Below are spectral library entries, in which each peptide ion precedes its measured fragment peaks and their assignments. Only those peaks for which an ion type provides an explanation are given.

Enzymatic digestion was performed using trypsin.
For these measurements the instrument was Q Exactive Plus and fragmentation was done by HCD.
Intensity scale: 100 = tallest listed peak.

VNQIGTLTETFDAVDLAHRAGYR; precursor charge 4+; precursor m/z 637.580
175.118 11 y1
187.143 10 int(TL-CO)
197.091 9 b2-NH3
197.127 10 int(TL-H2O)
203.101 6 int(TE-CO)
213.085 6 int(TE-H2O)
214.117 19 b2
215.138 7 int(TL)
231.095 9 int(TE)
243.107 16 int(NQ)
254.148 12 int(IGT-H2O)
272.157 6 int(IGT)
325.150 6 b3-NH3
342.175 32 b3
356.191 6 int(NQI)
455.257 9 b4
466.235 9 y4
472.262 66 y8 2+
529.774 24 y9 2+
579.309 28 y10 2+
595.316 6 b6-H2O
606.314 6 y11-NH3 2+
614.826 85 y11 2+
663.828 10 y12-NH3 2+
672.339 100 y12 2+
737.361 7 y13-NH3 2+
742.367 7 y6-NH3
745.873 67 y13 2+
796.396 73 y14 2+
851.912 17 y15-H2O 2+
860.917 40 y15 2+
902.435 14 y16-H2O 2+
911.440 49 y16 2+
943.512 8 y8
967.980 11 y17 2+
1038.014 6 y19-H2O 2+
1038.509 8 y19-NH3 2+
1041.513 6 y9-NH3
1047.018 16 y19 2+
How sure: near certain, 99%

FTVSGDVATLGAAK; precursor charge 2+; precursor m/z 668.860
120.080 99 immonium F
129.102 77 y1-H2O
130.086 27 y1-NH3
143.117 14 int(VA-CO)
147.112 44 y1
155.081 7 int(AT-H2O)
159.112 12 int(VS-CO)
171.112 11 int(VA)
173.091 11 int(AT)
187.107 25 int(VS)
187.143 9 int(TL-CO)
197.128 8 int(TL-H2O)
200.139 8 y2-H2O
201.122 27 y2-NH3
215.138 12 int(TL)
218.149 16 y2
221.127 88 a2
231.112 98 b2-H2O
249.122 61 b2
260.086 7 int(SGD)
289.185 8 y3
330.180 31 b3-H2O
346.207 37 y4
359.155 11 int(VSGD)
459.291 21 y5
560.339 26 y6
631.376 38 y7
730.445 24 y8
845.473 14 y9
902.490 53 y10
989.521 100 y11
1088.590 40 y12
How sure: near certain, 99%

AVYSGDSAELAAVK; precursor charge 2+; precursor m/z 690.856
102.055 12 immonium E
129.102 52 y1-H2O
130.086 18 y1-NH3
136.075 100 immonium Y
143.117 48 a2
147.112 33 y1
159.075 6 int(SA)
171.112 33 b2
185.127 5 int(LA)
223.106 16 int(YS-CO)
242.149 5 int(AAV)
246.180 5 y2
251.101 13 int(YS)
317.216 9 y3
334.174 5 b3
388.254 6 y4
423.147 5 int(YSGD)
501.335 6 y5
630.376 4 y6
701.409 5 y7
788.452 11 y8
960.493 28 y10
1047.523 28 y11
1210.588 13 y12
How sure: near certain, 99%

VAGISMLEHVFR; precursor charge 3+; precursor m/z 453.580
101.071 7 int(AG-CO)
102.055 12 immonium E
104.053 8 immonium M
110.071 39 immonium H
112.087 8 immonium R-NH3
120.081 84 immonium F
129.066 6 int(AG)
143.117 100 a2
171.112 50 b2
173.128 13 int(IS-CO)
175.118 22 y1
191.083 11 int(SM-CO)
201.123 19 int(IS)
219.079 11 int(SM)
228.133 11 b3
237.135 9 int(HV)
240.133 6 int(GIS-H2O)
242.148 11 int(AGI)
258.143 13 int(GIS)
322.185 10 y2
341.219 7 b4
400.723 9 y6 2+
421.259 10 y3
466.239 11 y7 2+
509.758 13 y8 2+
558.313 35 y4
669.340 5 y5-H2O
687.354 32 y5
800.435 37 y6
931.482 11 y7
1018.509 41 y8
How sure: near certain, 99%

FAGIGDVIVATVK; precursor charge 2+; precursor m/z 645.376
101.071 5 int(AG-CO)
120.080 100 immonium F
129.065 3 int(AG)
129.101 30 y1-H2O
130.085 11 y1-NH3
143.117 38 int(GI-CO)
147.112 20 y1
171.111 11 int(GI)
173.127 7 int(TV-CO)
185.164 5 int(VI-CO)
191.116 50 a2
201.122 9 int(TV)
213.158 5 int(VI)
219.111 45 b2
228.132 4 int(GIG)
242.148 3 int(AGI)
246.179 6 y2
272.123 7 int(GDV)
276.132 58 b3
343.159 4 int(GIGD)
347.227 10 y3
385.205 8 int(IGDV)
418.264 17 y4
517.331 14 y5
527.317 4 y11-H2O 2+
630.416 13 y6
729.484 8 y7
844.511 7 y8
901.529 42 y9
1014.615 3 y10
1071.635 15 y11
1142.671 3 y12
How sure: near certain, 99%